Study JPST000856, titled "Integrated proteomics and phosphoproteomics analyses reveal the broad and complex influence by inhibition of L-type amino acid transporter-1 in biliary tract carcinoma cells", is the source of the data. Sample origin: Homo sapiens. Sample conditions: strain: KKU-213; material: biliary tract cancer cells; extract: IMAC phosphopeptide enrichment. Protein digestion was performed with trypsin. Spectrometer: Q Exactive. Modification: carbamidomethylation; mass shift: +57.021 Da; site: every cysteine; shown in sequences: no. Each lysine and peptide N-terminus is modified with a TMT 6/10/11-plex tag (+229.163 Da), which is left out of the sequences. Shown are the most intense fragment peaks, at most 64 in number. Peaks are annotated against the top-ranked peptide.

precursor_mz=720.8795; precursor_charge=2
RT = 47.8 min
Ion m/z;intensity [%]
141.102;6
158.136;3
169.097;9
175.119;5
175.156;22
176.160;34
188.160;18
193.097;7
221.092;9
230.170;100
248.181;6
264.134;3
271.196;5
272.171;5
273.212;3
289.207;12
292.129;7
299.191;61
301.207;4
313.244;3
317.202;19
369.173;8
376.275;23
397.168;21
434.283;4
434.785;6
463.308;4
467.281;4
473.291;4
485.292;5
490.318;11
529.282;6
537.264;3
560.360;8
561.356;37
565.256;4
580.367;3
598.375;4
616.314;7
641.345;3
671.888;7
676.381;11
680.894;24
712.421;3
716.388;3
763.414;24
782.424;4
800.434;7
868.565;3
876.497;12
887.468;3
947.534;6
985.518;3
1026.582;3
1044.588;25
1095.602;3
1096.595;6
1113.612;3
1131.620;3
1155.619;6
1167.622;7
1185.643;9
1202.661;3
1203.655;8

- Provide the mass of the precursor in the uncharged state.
  M = (m/z − 1.00728) × 2 = 1439.744 Da.

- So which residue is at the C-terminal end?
  Lysine (K).

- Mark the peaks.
  376.275 = y1 +K; 490.318 = y2 +N; 561.356 = y3 +A; 676.381 = y4 +D; 763.414 = y5 +S; 876.497 = y6 +L; 947.534 = y7 +A; 1044.588 = y8 +P; 397.168 = b1 +S[+79.9663]; 565.256 = b3 +PA; 473.291 = y2-NH3; 1026.582 = y8-H2O; 467.281 = b3-H3PO4; 580.367 = b4-H3PO4; 782.424 = b6-H3PO4; 369.173 = a1; 537.264 = a3; 671.888 = parent-H3PO4(2+); 230.170 = tag ion

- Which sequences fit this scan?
  S[+79.9663]PALSDANK
How sure: 0.99

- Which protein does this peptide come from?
  DNA mismatch repair protein Msh6 (MSH6, P52701), residues 14 to 22.

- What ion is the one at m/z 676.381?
  Assignment for m/z 676.381: y4, i.e. the last 4 residues (DANK), charge 1+.

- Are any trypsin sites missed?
  None present.

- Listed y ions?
  y1, y2, y3, y4, y5, y6, y7 and y8.